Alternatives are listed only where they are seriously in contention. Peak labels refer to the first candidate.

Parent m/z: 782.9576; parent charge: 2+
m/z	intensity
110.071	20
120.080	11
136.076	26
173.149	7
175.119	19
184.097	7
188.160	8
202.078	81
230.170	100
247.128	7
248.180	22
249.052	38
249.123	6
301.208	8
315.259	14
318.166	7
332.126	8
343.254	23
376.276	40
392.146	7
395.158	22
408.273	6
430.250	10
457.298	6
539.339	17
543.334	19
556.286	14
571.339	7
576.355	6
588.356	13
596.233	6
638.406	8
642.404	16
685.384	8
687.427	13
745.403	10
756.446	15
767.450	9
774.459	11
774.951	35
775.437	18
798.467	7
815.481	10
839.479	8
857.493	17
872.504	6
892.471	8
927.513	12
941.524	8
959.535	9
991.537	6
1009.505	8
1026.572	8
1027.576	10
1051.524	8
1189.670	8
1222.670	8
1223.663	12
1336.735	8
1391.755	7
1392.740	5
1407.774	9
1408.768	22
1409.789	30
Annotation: 376.276: y1 +K[TMT6plex], 539.339: y2 +Y, 638.406: y3 +V, 767.450: y4 +E, 1222.670: y8, 343.254: b1 +[TMT6plex]-I, 457.298: b2 +N, 571.339: b3 +N, 685.384: b4 +N, 798.467: b5 +I, 927.513: b6 +E, 1026.572: b7 +V, 315.259: a1, 136.076: imm. Y, 230.170: tag ion
Sequences that fit: {"[TMT6plex]-INNNIEVYK[TMT6plex]": "very strong, 99%"}
PTMs: a TMT 6/10/11-plex tag on the N-terminus and a TMT 6/10/11-plex tag on K9; Monoisotopic mass: 1563.9026 Da; Cleavages seen: 8 of 8; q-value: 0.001

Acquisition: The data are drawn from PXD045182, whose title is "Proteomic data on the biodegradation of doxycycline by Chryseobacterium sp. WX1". The material is from Chryseobacterium sp. P567. Recorded for this sample: strain: WX1; material: cells; time: 24 h; medium: doxycycline degradation medium. The peptides result from digestion with trypsin. For these measurements the instrument was Orbitrap Exploris 480 and fragmentation was done by HCD.